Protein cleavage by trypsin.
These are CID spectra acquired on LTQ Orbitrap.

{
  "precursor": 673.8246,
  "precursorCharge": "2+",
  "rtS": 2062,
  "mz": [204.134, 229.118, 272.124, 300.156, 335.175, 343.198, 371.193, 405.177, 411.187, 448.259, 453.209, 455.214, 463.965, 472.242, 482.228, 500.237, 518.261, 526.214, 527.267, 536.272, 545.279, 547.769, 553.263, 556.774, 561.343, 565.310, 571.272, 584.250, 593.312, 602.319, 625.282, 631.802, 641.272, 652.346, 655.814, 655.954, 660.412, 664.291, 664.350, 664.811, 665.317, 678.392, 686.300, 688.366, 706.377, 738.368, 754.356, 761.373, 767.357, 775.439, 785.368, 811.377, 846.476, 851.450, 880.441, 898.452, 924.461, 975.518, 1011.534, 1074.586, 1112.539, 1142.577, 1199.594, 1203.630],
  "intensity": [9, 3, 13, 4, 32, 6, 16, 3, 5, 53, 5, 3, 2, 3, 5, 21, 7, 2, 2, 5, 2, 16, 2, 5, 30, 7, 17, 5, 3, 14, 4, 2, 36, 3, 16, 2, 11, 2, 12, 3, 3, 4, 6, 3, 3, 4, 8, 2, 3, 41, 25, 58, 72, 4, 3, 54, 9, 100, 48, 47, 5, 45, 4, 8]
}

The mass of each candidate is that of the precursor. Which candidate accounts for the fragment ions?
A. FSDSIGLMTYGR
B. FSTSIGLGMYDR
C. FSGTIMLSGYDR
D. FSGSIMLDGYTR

B. How many b and y ions match? 3 for A, 10 for B, 4 for C and 3 for D.

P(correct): 99%
Peaks accounted for: b4-H2O 405.177, y3 453.209, b5-H2O 518.261, b5 536.272, y10-H2O 2+ 547.769, y10 2+ 556.774, y4 584.250, y5 641.272, precursor-NH3 2+ 665.317, b7-H2O 688.366, b7 706.377, y6 754.356, y7 811.377, y8 924.461, y10 1112.539